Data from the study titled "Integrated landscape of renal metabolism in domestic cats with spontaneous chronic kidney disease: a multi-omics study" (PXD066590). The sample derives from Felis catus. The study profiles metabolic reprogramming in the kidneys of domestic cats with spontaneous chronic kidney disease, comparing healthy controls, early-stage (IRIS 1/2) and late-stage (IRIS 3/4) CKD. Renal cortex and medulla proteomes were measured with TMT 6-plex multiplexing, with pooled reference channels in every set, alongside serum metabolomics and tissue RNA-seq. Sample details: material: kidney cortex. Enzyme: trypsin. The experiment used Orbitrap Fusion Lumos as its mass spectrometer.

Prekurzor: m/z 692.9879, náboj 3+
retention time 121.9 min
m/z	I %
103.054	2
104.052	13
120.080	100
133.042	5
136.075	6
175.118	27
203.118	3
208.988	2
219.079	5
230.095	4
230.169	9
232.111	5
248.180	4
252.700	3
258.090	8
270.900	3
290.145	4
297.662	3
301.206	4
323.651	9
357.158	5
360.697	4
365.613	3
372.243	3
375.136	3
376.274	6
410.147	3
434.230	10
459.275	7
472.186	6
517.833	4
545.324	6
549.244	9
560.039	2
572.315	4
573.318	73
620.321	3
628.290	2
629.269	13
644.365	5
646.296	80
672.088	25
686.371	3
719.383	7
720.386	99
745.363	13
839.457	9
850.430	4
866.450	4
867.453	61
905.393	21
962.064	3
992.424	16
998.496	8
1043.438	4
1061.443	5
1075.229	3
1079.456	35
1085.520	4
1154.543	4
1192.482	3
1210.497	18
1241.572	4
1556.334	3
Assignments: y1 at 175.118 | y2 at 290.145 | y4 at 549.244 | y5 at 646.296 | y5(2+) at 323.651 | y6 at 745.363 | y7 at 905.393 | y8 at 992.424 | y9 at 1079.456 | y10 at 1210.497 | b1 at 301.206 | b2 at 372.243 | b3 at 459.275 | b4 at 573.318 | b5 at 720.386 | b6 at 867.453 | b7 at 998.496 | b8 at 1085.520 | y5-18 at 628.290 | y5-17 at 629.269 | y9-18 at 1061.443 | y10-18 at 1192.482 | b6-17 at 850.430 | b9-18 at 1154.543 | a4 at 545.324 | a6 at 839.457 | MS internal at 219.079 | PC(cam)-28 internal at 230.095 | PC(cam) internal at 258.090 | C(cam)VP internal at 357.158 | PC(cam)VD internal at 472.186 | Imm-M at 104.052 | Imm-F at 120.080 | Imm-C(cam) at 133.042 | cleaved tag at 230.169
Plausible peptides:
1. (tmt)-AASNFFMSSC(cam)VPC(cam)VDR (confidence 99%)
Modified residues: a TMT 6/10/11-plex tag on the N-terminus, carbamidomethylation on C10 and carbamidomethylation on C13 | Calculated mass: 2075.9430 Da | Precursor error: -0.5 ppm | Backbone bonds with an ion: 14 of 15 | From protein: Serotransferrin (TF, A0ABI7XZV6) | Residues: 168-183 | Order not fixed by the main ion series: C13-V14